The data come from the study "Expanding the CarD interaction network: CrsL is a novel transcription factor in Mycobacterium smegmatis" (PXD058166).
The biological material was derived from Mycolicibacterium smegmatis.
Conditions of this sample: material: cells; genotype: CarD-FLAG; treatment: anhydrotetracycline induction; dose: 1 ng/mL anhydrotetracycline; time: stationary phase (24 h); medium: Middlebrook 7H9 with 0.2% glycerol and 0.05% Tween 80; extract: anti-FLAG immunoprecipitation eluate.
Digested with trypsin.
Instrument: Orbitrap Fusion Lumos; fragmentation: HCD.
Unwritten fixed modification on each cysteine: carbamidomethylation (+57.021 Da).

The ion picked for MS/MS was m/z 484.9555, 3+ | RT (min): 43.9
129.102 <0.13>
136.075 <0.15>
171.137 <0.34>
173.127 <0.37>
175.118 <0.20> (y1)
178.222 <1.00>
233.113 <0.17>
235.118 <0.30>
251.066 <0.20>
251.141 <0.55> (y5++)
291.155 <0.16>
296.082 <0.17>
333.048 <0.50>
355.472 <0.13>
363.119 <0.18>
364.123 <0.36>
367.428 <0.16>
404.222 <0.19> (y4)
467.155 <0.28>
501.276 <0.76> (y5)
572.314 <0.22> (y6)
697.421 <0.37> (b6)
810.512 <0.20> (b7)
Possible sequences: {"NLKDLLLAAPAGTR": "90%"}
Precursor mass error: -0.9 ppm
Backbone bonds with an ion: 6 of 13
Measured neutral mass: 1451.845 Da
Residues whose order the peaks leave open: N1-L6, A11-T13